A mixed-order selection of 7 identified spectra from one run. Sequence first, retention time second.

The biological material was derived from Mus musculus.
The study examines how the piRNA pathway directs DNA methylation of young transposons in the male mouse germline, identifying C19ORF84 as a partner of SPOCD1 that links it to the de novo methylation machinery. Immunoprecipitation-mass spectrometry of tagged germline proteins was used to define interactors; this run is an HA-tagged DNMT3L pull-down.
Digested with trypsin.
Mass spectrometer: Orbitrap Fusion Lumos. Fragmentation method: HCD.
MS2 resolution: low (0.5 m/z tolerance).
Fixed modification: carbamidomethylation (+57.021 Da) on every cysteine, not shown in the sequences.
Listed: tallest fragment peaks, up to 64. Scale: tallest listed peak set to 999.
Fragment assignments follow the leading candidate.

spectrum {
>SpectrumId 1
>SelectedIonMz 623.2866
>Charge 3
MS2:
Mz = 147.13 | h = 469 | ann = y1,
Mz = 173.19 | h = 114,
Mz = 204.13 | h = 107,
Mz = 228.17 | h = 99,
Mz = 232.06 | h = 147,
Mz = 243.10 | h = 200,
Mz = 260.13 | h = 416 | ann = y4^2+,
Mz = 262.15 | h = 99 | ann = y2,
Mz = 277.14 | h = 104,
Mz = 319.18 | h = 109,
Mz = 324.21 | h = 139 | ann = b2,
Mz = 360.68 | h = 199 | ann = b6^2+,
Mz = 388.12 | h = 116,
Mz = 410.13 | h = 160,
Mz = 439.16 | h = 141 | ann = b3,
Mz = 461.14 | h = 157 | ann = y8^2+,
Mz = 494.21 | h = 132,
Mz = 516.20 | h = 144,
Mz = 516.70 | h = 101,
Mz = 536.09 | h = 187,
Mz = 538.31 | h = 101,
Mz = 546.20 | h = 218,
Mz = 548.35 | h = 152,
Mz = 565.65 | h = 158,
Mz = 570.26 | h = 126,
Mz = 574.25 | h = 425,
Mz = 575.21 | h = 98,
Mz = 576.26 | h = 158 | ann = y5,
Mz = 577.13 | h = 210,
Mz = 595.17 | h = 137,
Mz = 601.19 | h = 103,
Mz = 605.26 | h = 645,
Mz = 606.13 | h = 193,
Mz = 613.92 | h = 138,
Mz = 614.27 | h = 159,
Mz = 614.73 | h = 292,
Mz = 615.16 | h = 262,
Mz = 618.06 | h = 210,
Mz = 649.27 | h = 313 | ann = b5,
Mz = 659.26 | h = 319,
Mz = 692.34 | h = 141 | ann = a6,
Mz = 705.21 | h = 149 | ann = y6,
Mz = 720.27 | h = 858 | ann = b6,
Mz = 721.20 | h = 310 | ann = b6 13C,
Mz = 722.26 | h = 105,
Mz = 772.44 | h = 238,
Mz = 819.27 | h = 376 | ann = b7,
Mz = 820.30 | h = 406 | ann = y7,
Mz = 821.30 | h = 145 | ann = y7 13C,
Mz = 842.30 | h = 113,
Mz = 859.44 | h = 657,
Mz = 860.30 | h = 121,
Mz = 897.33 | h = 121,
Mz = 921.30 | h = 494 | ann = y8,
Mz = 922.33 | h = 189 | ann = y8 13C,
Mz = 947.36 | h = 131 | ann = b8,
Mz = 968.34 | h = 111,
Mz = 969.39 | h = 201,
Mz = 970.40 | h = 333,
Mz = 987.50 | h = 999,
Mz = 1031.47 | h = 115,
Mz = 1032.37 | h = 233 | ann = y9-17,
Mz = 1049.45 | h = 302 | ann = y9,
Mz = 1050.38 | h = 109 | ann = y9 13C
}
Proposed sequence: HWDPLAVQTDEGQEDK - 99%
tR = 89.6 min

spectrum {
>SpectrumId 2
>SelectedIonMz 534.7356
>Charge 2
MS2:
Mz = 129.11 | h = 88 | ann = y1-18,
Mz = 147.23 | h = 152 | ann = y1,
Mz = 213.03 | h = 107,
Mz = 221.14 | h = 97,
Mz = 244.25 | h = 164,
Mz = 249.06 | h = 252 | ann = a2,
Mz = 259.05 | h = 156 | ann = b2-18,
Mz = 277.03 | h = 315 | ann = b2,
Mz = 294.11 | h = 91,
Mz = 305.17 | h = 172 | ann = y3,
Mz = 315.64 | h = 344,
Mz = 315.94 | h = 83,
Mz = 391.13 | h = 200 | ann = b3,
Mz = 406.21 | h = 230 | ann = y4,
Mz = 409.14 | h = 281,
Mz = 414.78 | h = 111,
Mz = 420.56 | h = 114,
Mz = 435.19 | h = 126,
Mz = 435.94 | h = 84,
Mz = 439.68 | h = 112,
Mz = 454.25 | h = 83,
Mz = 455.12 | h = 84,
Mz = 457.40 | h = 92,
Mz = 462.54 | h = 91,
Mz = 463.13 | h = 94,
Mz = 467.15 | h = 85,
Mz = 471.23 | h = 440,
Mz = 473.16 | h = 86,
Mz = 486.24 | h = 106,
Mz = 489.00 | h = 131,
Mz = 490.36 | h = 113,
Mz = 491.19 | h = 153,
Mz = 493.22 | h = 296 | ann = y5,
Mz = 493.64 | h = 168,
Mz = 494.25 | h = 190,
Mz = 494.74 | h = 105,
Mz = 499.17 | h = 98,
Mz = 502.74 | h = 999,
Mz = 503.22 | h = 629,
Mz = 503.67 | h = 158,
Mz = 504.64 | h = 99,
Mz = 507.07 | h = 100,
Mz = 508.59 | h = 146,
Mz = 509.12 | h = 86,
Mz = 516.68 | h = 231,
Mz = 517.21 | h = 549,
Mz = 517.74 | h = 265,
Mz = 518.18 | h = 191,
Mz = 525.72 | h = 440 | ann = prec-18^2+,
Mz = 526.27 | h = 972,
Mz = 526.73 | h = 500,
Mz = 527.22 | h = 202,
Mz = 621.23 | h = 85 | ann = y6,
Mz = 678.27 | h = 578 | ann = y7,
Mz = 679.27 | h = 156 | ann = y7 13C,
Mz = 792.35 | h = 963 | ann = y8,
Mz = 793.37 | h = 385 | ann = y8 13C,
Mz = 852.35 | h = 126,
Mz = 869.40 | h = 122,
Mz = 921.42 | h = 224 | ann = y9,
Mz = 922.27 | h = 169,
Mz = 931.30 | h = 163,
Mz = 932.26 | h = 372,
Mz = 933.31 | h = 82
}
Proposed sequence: M[Oxidation]ENGQSTGTK - 99%
tR = 28.4 min

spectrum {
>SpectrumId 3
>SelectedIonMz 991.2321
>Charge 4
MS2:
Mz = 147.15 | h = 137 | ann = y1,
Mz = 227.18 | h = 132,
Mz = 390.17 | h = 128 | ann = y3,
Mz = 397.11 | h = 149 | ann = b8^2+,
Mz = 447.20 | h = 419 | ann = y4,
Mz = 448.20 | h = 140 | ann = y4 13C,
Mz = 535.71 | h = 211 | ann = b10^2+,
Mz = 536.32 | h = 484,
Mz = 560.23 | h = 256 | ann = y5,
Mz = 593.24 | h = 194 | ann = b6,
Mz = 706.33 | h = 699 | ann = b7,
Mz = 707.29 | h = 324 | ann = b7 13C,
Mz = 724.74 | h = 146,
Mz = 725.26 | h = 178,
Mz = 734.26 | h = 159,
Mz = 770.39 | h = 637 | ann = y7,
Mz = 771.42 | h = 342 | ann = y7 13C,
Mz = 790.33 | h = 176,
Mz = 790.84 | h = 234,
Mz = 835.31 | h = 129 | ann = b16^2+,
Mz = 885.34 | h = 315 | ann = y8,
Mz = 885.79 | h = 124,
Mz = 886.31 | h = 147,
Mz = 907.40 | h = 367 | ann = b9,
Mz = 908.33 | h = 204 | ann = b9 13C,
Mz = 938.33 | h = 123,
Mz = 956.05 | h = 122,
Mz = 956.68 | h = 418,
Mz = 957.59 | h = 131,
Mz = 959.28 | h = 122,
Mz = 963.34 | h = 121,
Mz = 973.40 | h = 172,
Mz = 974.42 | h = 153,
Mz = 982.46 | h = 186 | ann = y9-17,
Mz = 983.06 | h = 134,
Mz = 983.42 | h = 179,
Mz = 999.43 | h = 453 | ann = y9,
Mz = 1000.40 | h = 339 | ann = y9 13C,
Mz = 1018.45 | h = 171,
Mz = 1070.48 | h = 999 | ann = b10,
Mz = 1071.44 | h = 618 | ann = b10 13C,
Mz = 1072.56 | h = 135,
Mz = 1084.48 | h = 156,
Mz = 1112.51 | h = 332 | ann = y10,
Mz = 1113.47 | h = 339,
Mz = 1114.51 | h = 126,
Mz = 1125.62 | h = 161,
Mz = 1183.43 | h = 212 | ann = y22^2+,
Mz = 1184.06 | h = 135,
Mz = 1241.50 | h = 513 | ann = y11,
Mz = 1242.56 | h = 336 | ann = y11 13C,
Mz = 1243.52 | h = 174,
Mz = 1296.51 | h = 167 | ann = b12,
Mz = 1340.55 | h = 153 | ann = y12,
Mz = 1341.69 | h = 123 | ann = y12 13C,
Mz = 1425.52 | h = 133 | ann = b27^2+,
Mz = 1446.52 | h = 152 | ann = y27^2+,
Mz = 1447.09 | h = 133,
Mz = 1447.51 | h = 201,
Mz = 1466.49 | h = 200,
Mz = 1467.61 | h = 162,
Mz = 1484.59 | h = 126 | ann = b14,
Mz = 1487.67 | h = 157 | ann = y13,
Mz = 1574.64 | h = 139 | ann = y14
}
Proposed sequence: HSTPIGISNYPESTIATSDVTSESM[Oxidation]VEINDPLLGNEK - 99%
tR = 128.3 min

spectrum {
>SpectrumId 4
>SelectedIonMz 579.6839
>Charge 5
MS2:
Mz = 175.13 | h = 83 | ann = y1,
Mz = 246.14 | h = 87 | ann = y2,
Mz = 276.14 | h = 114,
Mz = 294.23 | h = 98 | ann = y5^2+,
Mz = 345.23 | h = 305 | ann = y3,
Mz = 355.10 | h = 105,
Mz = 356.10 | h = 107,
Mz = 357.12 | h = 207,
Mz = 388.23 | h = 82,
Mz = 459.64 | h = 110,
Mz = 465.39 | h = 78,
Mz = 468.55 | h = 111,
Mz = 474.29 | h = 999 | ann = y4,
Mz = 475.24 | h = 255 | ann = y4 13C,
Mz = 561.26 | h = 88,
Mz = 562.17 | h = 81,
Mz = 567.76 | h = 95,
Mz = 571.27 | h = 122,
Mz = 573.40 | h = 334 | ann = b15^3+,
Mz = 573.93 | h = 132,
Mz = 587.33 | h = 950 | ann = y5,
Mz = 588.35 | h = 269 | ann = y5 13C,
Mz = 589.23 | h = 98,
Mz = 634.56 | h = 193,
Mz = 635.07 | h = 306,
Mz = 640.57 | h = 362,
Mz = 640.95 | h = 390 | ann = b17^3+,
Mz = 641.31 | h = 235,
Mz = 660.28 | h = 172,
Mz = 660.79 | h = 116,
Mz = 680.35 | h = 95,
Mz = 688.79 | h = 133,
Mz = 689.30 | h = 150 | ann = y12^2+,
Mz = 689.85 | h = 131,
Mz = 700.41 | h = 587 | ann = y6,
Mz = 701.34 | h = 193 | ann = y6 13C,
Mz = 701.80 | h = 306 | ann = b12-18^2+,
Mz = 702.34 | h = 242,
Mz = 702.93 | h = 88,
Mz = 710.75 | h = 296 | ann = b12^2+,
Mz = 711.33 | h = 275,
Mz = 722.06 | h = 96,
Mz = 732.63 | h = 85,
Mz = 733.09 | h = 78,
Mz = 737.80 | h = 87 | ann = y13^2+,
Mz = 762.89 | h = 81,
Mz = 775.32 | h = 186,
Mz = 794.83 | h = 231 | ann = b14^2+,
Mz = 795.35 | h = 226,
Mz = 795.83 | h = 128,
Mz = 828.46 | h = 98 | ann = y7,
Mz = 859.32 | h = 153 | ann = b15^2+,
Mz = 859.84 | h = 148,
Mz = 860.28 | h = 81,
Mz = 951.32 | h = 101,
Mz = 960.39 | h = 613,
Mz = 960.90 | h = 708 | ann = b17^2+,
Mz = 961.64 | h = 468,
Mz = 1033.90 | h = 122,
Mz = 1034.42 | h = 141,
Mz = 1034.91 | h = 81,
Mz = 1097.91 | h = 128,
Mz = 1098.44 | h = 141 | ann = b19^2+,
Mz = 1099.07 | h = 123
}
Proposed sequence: IM[Oxidation]EFHHSHVGQTPAESDFQLLEVAR - 99%
tR = 96.6 min

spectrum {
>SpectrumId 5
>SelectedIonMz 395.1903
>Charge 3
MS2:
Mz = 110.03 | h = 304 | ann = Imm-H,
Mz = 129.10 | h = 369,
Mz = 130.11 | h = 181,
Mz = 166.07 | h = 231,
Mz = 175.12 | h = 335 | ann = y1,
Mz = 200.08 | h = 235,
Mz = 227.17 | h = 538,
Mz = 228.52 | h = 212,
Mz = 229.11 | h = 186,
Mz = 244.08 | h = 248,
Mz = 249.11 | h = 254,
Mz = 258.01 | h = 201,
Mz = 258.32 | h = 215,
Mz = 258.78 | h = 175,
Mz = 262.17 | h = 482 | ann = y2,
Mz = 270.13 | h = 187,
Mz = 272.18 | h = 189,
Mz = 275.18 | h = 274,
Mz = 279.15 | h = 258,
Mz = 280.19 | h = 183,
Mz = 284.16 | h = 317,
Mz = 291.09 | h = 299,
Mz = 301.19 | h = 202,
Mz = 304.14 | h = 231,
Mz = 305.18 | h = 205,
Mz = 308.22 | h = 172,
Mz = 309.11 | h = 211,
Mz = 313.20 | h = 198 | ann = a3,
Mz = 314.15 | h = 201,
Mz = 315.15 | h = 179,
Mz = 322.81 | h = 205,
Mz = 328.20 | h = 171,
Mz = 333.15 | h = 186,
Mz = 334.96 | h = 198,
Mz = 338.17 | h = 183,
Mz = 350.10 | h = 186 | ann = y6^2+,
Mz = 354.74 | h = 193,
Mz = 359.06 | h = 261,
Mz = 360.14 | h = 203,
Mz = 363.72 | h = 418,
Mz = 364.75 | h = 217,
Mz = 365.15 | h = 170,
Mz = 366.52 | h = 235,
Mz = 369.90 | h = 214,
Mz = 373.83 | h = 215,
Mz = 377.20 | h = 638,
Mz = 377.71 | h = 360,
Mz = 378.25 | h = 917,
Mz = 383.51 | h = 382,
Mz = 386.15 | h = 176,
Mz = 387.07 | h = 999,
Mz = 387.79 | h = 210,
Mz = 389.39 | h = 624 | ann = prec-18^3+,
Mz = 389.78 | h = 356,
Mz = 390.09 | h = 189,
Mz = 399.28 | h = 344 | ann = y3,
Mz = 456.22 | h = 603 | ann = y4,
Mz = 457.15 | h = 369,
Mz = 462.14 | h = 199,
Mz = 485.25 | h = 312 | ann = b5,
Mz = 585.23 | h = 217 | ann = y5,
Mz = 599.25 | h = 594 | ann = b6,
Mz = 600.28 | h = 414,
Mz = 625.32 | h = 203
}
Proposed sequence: SRPGSNEGHSR - 99%
tR = 28.6 min

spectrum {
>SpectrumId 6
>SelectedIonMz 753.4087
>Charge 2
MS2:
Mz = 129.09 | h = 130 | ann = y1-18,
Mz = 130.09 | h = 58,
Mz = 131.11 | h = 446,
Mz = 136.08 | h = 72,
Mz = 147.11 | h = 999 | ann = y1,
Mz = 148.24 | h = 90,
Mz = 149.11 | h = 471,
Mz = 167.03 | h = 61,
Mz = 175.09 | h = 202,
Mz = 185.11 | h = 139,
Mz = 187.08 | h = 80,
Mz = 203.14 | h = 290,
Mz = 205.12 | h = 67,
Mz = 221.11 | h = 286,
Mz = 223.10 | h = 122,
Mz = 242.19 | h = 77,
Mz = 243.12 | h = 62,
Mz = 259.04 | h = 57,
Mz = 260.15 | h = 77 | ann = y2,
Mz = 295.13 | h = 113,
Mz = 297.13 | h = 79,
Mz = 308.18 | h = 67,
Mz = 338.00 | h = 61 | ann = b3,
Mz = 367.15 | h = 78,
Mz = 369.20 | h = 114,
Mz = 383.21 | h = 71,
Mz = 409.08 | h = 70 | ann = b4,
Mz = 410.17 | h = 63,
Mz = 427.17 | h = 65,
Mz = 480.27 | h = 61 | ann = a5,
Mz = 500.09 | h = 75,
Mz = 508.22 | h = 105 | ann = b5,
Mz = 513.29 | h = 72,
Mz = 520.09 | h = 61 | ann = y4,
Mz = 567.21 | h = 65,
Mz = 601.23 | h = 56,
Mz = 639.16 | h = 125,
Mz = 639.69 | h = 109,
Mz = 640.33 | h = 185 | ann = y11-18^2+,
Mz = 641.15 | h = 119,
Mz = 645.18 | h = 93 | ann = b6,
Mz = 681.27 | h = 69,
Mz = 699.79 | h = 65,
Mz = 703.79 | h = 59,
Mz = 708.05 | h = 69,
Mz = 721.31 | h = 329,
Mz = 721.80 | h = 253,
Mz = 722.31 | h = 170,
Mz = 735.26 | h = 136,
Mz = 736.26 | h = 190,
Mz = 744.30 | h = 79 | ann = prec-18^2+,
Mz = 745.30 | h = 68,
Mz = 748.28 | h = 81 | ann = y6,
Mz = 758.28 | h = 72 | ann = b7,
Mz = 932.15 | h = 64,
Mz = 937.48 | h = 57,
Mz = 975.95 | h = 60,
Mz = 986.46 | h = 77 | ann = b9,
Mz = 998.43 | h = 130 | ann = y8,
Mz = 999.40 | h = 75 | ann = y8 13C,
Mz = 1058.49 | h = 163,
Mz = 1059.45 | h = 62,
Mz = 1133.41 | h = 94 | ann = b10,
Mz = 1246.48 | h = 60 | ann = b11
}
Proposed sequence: [Gln->pyro-Glu]-QPEAVHLLDM[Oxidation]ILK - 99%
tR = 150.0 min

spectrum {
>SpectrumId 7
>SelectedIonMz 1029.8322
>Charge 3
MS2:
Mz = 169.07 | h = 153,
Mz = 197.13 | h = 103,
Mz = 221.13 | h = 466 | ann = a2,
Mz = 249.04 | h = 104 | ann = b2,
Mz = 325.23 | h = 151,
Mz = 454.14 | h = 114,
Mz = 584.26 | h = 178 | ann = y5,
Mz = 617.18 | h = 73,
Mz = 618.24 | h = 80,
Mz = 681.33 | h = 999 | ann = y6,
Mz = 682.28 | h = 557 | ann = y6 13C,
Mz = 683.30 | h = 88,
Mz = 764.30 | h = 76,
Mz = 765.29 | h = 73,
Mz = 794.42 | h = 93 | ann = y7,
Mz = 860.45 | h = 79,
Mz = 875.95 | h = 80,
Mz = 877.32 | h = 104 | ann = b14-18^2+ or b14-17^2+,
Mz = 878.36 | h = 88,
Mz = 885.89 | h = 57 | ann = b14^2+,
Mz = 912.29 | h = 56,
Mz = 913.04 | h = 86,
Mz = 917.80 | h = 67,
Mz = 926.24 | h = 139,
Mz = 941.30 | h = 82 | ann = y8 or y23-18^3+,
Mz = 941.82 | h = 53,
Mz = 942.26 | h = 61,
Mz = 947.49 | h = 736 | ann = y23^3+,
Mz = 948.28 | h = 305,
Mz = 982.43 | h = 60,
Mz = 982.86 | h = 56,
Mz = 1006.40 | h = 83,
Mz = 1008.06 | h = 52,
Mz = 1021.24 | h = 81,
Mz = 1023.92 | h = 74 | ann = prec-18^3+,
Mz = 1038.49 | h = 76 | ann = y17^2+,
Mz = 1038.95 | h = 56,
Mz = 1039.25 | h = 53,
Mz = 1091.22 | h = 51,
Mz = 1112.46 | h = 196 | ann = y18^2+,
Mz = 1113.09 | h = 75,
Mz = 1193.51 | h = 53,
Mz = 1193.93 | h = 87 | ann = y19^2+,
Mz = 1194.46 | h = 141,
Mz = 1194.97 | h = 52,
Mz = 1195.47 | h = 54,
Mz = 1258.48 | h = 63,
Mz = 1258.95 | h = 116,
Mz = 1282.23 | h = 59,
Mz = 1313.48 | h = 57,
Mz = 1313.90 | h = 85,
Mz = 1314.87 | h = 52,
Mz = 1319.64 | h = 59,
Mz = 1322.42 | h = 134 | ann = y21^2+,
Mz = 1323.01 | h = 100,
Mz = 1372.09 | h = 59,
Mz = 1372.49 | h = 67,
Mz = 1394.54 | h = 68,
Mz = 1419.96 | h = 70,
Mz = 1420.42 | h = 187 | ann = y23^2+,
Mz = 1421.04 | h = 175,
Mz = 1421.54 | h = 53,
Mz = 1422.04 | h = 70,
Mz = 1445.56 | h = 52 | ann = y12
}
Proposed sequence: TFPVQEYFLEDCIQM[Oxidation]TQFIPPPKDK - 99%
tR = 137.7 min